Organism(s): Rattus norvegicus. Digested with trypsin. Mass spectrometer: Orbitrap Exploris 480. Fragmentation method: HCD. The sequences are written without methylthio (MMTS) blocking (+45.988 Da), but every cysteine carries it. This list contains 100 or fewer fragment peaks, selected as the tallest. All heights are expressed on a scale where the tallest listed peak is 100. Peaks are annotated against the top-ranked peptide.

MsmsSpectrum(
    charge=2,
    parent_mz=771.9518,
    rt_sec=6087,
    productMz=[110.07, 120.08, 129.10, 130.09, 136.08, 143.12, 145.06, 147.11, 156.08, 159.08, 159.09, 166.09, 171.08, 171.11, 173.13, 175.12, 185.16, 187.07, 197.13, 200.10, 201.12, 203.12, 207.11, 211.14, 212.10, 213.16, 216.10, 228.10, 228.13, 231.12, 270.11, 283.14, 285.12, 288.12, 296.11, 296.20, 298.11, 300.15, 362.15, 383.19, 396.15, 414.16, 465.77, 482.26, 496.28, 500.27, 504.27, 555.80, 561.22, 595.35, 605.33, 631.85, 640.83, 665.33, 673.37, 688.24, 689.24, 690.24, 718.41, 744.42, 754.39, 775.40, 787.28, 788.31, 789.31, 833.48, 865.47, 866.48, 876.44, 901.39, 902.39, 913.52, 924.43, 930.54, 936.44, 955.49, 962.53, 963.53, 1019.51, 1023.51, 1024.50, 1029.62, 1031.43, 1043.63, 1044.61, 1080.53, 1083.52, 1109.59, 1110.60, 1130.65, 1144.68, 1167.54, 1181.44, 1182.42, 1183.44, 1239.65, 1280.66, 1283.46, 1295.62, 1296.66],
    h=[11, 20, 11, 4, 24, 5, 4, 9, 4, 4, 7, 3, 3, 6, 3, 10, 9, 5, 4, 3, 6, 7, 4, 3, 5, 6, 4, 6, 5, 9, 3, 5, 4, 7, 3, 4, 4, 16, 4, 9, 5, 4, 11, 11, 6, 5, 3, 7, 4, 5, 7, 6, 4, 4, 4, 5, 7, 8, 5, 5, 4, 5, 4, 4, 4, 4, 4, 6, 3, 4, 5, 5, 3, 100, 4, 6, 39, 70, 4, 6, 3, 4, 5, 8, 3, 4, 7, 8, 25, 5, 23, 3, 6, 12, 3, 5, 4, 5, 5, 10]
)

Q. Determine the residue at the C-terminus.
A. It is arginine (R).

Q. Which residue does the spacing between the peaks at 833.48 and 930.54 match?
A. The spacing of 97.06 matches proline (P), whose residue mass is 97.05.

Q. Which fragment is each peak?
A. 175.12 y(1), 833.48 y(7), 930.54 y(8), 465.77 y(8)++, 1043.63 y(9), 1144.68 y(10), 187.07 b(2), 300.15 b(3), 500.27 b(5), 913.52 y(8)-NH3, 482.26 b(5)-H2O, 595.35 b(6)-H2O, 159.08 a(2), 136.08 Y immonium

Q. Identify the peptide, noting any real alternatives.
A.
1. ADLVTLPPYVTVVR [99%]

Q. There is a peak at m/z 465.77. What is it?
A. m/z 465.77 is identified as y(8)++, representing the last 8 residues (PPYVTVVR), charge 2+.